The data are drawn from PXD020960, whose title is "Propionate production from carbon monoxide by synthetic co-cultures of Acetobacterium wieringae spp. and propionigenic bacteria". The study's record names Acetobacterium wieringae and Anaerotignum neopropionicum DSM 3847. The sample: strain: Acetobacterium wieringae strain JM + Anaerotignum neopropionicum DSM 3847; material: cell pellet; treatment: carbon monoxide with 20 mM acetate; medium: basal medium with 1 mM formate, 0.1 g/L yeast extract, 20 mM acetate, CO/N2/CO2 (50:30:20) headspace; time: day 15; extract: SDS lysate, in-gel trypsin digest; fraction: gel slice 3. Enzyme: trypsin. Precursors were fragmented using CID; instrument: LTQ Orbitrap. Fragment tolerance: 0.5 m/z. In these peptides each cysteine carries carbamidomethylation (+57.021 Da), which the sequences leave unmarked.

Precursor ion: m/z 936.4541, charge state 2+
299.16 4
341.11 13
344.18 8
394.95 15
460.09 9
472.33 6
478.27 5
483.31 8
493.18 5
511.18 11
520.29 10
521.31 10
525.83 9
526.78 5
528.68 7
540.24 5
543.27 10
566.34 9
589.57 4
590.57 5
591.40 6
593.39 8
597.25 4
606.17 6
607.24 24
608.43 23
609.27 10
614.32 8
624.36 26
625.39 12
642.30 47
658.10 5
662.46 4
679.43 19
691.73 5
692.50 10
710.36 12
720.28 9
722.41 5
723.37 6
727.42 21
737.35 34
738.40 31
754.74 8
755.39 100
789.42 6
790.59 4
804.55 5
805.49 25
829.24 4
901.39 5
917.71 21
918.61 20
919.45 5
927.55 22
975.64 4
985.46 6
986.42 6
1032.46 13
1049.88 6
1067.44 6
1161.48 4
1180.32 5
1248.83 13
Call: QYNAFSEGGILTADETR, probability 90%
Mods: none | Chemical formula: C80H122N22O30 | Calculated monoisotopic mass: 1870.8697 Da | Share of listed intensity explained: 23% | Precursor neutral mass: 1870.894 Da
Fragment annotation: b5 (624.36), y7 (805.49), b5-NH3 (607.24), precursor-H2O²⁺ (927.55), y12 (1248.83), y10 (1032.46), b5 iso1 (625.39), y4 (520.29), y6 (692.50), y8²⁺ or b4-NH3 (460.09), y5 (591.40), b10 (1067.44), y9 (975.64)